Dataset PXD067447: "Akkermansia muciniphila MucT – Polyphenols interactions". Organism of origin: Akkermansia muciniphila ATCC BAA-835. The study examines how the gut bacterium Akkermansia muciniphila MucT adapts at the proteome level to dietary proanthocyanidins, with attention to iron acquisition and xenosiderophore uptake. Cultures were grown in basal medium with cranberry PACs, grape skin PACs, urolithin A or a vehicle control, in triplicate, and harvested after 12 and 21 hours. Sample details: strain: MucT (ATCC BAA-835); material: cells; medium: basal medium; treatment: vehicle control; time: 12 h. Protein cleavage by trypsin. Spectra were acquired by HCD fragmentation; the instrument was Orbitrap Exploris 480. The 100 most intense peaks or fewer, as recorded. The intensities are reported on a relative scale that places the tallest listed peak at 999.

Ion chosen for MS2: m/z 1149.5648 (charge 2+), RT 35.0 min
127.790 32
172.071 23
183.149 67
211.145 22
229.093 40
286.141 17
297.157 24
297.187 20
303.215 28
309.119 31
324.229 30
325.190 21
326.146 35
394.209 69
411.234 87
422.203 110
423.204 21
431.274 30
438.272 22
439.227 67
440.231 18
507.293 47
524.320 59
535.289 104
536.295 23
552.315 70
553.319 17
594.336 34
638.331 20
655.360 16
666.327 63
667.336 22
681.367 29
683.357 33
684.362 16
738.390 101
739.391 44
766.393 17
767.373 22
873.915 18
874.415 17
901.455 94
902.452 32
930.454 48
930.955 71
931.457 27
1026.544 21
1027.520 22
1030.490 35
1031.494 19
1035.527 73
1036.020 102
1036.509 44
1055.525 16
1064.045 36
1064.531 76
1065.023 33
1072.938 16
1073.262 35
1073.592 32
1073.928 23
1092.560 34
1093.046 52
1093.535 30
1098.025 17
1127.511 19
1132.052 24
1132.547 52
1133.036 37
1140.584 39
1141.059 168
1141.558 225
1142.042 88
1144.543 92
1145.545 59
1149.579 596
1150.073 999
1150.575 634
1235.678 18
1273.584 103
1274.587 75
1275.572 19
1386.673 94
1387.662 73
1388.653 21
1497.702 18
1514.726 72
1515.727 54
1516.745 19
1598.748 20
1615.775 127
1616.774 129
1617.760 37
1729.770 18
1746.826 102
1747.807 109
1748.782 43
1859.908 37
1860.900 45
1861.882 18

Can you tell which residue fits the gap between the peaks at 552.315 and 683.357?
They sit 131.042 apart, and that matches methionine (M) (residue mass 131.040).

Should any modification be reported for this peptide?
No modification to report.

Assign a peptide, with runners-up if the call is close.
NGGPILMTQLENEYGSYQRK (99%)

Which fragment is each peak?
ion	m/z
prec-NH3 2+ iso1	1141.56
prec-NH3 2+	1141.06
y13 iso1	1616.77
y13	1615.78
b5-NH3	422.20
b6-NH3	535.29
y10	1273.58
y14	1746.83
y17 2+ iso1	1036.02
y6	738.39
y7	901.46
y11	1386.67
y9	1144.54
a5	411.23
y10 iso1	1274.59
y17 2+	1035.53
y12	1514.73
y15 2+ iso1	930.96
b6	552.32
b5	439.23
int(PI-CO)	183.15
b7-NH3	666.33
a6	524.32
y9 iso1	1145.55
y12 iso1	1515.73
y15 2+	930.45
y15 iso1	1860.90
y6 iso1	739.39
b3	229.09
y15	1859.91
y18 2+	1064.05
y8	1030.49
b4	326.15
y4	594.34
y19 2+	1092.56
b7	683.36
y7 iso1	902.45
b4-NH3	309.12
y3	431.27
int(PIL)	324.23
y5	681.37
y2	303.22
y15 2+ iso2	931.46
b6-NH3 iso1	536.30
b2	172.07
b8-NH3	767.37
int(PI)	211.15
b7-NH3 iso1	667.34
b5-NH3 iso1	423.20
int(GGPI)	325.19
y13-NH3	1598.75
y9-NH3	1127.51
y8 iso1	1031.49
y14-NH3	1729.77
y12-NH3	1497.70
b5 iso1	440.23
y14 2+	873.92
y14 2+ iso1	874.42
b6 iso1	553.32
b8-H2O	766.39
y18-NH3 2+	1055.53
a7	655.36
b7 iso1	684.36

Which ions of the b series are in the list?
b2, b3, b4, b5, b6 and b7.